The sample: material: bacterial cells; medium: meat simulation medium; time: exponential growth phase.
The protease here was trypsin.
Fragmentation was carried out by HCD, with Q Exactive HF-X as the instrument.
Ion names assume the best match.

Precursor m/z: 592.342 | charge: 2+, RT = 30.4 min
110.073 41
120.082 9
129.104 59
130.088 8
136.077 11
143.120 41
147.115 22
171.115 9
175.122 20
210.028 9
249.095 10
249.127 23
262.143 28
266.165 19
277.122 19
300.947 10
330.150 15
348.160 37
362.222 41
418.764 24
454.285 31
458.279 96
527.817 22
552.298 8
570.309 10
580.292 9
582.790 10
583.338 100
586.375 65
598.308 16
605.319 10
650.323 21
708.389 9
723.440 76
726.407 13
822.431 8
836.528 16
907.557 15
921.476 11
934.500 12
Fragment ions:
110.073,H immonium
120.082,F immonium
175.122,y1
249.127,a2
266.165,int HK
277.122,b2
330.150,b3-H2O
348.160,b3
362.222,y6++
418.764,y7++
454.285,y8++
458.279,y4
527.817,y9++
570.309,a5
580.292,b5-H2O
583.338,precursor-H2O++
586.375,y5
598.308,b5
708.389,b6-H2O
723.440,y6
726.407,b6
836.528,y7
907.557,y8
Sequence: EFALHKPVSR
Confidence in the match: firm, 99%
Close rivals: -
Chemical formula: C54H86N16O14 | Monoisotopic mass: 1182.6509 Da | Cleavages seen: 7 of 9 | Precursor neutral mass: 1182.669 Da